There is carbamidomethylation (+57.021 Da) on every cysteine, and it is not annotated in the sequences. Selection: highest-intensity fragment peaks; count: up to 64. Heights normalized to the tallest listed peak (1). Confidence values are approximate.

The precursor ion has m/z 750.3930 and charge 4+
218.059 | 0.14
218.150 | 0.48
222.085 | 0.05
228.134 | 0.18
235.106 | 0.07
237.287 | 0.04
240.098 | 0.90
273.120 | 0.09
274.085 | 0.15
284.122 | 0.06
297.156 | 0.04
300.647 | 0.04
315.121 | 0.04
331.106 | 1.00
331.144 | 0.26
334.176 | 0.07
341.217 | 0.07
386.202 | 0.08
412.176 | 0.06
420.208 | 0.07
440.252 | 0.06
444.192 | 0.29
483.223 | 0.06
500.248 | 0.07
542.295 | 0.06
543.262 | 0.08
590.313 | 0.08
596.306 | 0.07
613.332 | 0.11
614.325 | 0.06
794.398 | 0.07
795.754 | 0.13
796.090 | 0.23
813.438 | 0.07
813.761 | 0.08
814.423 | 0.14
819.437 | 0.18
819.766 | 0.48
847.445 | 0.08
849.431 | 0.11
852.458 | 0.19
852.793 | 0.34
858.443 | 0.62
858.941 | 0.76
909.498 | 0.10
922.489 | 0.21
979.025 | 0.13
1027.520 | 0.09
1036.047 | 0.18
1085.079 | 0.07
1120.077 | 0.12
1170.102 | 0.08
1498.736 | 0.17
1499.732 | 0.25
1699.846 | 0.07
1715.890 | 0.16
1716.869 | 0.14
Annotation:
218.150 y2 +AK
420.208 y4 +SD
590.313 y6 +VA
1715.890 y16
858.443 y16++
922.489 y17++ +K
979.025 y18++ +L
1036.047 y19++ +N
795.754 y22+++ +SNL
819.437 y23+++ +A
852.458 y24+++ +V
274.085 b2 +[Acetyl]-AC
331.106 b3 +G
444.192 b4 +L
543.262 b5 +V
849.431 y16-H2O++
1027.520 y19-NH3++
218.059 internal-CG
228.134 internal-NL
273.120 internal-ASN
284.122 internal-PGE
331.144 internal-CGL
341.217 internal-LNL
386.202 internal-ASNL
796.090 y22+++ isotope
819.766 y23+++ isotope
852.793 y24+++ isotope
858.941 y16++ isotope
Interpretation: [Acetyl]-ACGLVASNLNLKPGECLKVRGEVASDAK [highly likely, 90%]
Monoisotopic mass: 2997.5376 Da; Precursor mass error: +1.8 ppm; Share of listed intensity explained: 68%; Protein's organism: Mus musculus; Observed mass: 2997.543 Da; Residues the ladder does not order: A1-C2, S7-L9, P13-E22, V23-A24, S25-D26, A27-K28

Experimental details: organism=Mus musculus. The protease used was trypsin. Analysis was carried out on Q Exactive.